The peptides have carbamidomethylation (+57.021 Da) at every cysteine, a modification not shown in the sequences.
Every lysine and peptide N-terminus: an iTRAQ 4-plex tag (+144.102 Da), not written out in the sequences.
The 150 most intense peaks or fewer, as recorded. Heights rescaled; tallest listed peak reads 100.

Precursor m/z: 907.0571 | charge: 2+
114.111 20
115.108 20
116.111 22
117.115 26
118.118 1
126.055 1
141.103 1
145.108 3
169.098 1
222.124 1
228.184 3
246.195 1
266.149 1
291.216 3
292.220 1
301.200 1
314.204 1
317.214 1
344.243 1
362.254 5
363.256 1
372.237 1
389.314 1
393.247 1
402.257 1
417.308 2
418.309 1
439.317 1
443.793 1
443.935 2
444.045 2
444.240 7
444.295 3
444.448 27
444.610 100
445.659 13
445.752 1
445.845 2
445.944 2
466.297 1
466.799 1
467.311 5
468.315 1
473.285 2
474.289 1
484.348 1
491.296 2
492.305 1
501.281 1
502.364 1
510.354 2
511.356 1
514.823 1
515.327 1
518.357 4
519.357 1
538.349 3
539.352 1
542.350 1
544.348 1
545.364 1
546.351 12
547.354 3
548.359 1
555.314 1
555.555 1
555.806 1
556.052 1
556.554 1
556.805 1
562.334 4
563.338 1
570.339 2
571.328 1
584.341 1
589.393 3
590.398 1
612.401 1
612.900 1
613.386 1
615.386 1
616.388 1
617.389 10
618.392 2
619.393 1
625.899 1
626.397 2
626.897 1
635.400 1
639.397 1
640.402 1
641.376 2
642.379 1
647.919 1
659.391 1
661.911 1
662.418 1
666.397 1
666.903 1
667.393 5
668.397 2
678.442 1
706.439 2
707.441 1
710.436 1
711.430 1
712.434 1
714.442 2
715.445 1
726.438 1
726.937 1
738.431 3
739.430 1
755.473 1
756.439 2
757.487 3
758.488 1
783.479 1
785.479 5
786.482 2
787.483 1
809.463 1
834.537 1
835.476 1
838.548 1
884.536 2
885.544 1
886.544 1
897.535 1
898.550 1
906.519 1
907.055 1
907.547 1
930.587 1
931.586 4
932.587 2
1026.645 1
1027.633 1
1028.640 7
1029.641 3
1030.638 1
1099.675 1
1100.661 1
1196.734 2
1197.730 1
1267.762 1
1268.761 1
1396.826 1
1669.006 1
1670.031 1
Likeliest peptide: KEAPAPPKAEAK [0.99]
Mods: only the fixed ones
Calculated monoisotopic mass: 1812.0956 Da
Precursor mass error: +2.2 ppm
Organism: Homo sapiens
Residues the ladder does not order: none
Assigned peaks: reporter ion at 117.12 | reporter ion at 116.11 | reporter ion at 115.11 | reporter ion at 114.11 | b2 at 546.35 | b3 at 617.39 | y7 at 1028.64 | b5 at 785.48 | y2 at 362.25 | int(PPK) at 467.31 | int(PPKAE) at 667.39 | y4 at 562.33 | a2 at 518.36 | y6 at 931.59 | whole tag at 145.11 | y7 13C at 1029.64 | y1 at 291.22 | int(PPKAEA) at 738.43 | int(APPK) at 538.35 | a5 at 757.49 | b2 13C at 547.35 | a3 at 589.39 | b3 13C at 618.39 | y3-H2O at 473.29 | b1 at 417.31 | y3 at 491.30 | b8++ at 626.40 | y6 13C at 932.59 | int(PPKAE) 13C at 668.40 | y9 at 1196.73 | b5 13C at 786.48 | b4 at 714.44 | int(PKAE) at 570.34 | int(PKAEA) at 641.38 | int(PAPPKA) at 706.44 | y5 at 834.54 | y7++ at 514.82 | y9 13C at 1197.73 | b8++ 13C at 626.90 | int(PPKAEA) 13C at 739.43 | y7++ 13C at 515.33 | b9++ at 661.91 | a5 13C at 758.49 | b5 13C2 at 787.48 | b10++ at 726.44 | y7 13C2 at 1030.64 | y4 13C at 563.34 | int(PPK) 13C at 468.32 | int(APPK) 13C at 539.35 | int(PAPPK) at 635.40 | a2 13C at 519.36 | prec++ at 907.06 | a3 13C at 590.40 | y10 at 1267.76 | reporter ion 13C at 118.12 | b10++ 13C at 726.94 | y6++ at 466.30 | a1 at 389.31 | y8 at 1099.68 | b4 13C at 715.45 | int(PKAEA) 13C at 642.38 | b9++ 13C at 662.42 | y2 13C at 363.26 | y3-H2O 13C at 474.29 | int(PAPPKA) 13C at 707.44 | y6++ 13C at 466.80 | y1 13C at 292.22 | y10 13C at 1268.76 | b1 13C at 418.31 | y2-H2O at 344.24 | b3 13C2 at 619.39 | int(PAP) at 266.15 | prec-NH3++ at 898.55 | b2 13C2 at 548.36

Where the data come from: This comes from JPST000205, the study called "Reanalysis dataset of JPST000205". Species sampled: Homo sapiens. Recorded for this sample: strain: HCT116; material: cells; health: colorectal cancer; itraq mix: metastatic clone (116, 117) vs non-metastatic parent clone (114, 115). Digestion: trypsin. The instrument used was LTQ Orbitrap Velos.